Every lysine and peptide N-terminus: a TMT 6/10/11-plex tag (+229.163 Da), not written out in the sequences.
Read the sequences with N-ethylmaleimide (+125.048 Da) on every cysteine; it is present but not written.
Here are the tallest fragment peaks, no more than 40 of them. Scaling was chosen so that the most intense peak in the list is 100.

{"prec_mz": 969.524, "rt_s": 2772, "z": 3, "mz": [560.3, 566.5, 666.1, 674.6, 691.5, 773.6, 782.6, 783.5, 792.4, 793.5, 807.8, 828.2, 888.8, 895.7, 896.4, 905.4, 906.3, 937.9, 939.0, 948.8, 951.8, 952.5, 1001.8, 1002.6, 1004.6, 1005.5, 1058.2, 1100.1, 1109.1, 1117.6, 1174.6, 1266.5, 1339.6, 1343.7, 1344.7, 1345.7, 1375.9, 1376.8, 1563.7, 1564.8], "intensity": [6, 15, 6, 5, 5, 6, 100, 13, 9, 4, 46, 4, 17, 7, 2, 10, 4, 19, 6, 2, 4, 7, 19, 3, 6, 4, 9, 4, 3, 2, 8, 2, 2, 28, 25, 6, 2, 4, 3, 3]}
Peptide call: TNDVKDSETDPELVITGEEK
Estimated probability: 99%
Lower-ranked matches: none
Modifications: only the fixed ones; Formula: C116[13C]12H211N26[15N]3O46; Calculated mass: 2905.5377 Da; Protein match: Transport and Golgi organization protein 1 homolog (Mia3, Q8BI84); Location: 435-454; Taxon: Mus musculus; Precursor neutral mass: 2905.550 Da
Interpreted peaks: b10++ (782.6); y10+ (1343.7); y10+ isotope (1344.7); b14++ (1001.8); y15-NH3++ (937.9); y14++ (888.8); b6++ (566.5); y6+ (905.4); y5+ (792.4); b15++ (1058.2); y17++ (1174.6); b12++ (895.7); y7+ (1004.6); b3+ (560.3); b8++ (674.6); y6+ isotope (906.3); y5+ isotope (793.5); y7+ isotope (1005.5); b10+ (1563.7); b10+ isotope (1564.8); y8+ (1117.6)

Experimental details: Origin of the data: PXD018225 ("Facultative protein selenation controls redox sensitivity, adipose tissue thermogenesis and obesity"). The specimen is from Mus musculus. Digestion: trypsin. Instrument: LTQ Orbitrap Velos, CID. Fragments were measured at unit resolution, so match them within 0.5 m/z.